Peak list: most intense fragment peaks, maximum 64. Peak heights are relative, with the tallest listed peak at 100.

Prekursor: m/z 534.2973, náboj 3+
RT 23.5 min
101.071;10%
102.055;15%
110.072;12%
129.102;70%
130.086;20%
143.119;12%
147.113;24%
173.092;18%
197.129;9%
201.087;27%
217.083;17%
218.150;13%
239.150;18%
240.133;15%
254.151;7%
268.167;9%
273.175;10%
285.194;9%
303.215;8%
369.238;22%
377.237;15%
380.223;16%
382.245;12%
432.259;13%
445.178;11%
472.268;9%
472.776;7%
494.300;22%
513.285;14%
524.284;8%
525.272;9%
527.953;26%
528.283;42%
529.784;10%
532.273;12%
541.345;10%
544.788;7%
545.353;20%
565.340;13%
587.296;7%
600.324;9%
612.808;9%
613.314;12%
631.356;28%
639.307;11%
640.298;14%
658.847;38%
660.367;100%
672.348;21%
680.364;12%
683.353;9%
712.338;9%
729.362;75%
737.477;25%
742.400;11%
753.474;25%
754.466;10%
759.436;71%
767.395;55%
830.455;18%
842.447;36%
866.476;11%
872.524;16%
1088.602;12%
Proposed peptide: KGVPMSEIVDIERK
Match probability: 0.99
Mods: none; Chemical formula: C69H121N19O22S; Calculated monoisotopic mass: 1599.8654 Da; Cleavages seen: 11 of 13; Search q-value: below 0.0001; Source protein: 2-phospho-L-lactate transferase (cofD, Q6M067); Residues: 107-120
Ion assignments: 660.367 (y5), 729.362 (b7), 759.436 (y6), 129.102 (y1-H2O), 658.847 (y11 2+), 842.447 (b8), 147.113 (y1), 130.086 (y1-NH3), 217.083 (internal-SE), 872.524 (y7), 380.223 (y6 2+), 102.055 (immonium E), 513.285 (b5), 432.259 (y3), 1088.602 (y9), 382.245 (b4), 445.178 (internal-PMSE), 742.400 (y6-NH3), 273.175 (y4 2+), 285.194 (b3), 197.129 (internal-VP), 268.167 (b3-NH3), 600.324 (b6), 712.338 (b7-NH3), 303.215 (y2), 254.151 (internal-GVP)
Another precursor seems to contribute: EAVSDASFLK, charge 2, m/z 533.78; its peaks: 201.087 (b2), 494.300 (y4), 565.340 (y5), 680.364 (y6), 767.395 (y7)

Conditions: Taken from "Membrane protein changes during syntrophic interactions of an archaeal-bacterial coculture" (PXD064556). Species in the dataset: Nitratidesulfovibrio vulgaris str. Hildenborough and Methanococcus maripaludis S2. Proteins were subjected to digestion with trypsin. Note that the data were acquired on Orbitrap Exploris 480 with HCD fragmentation.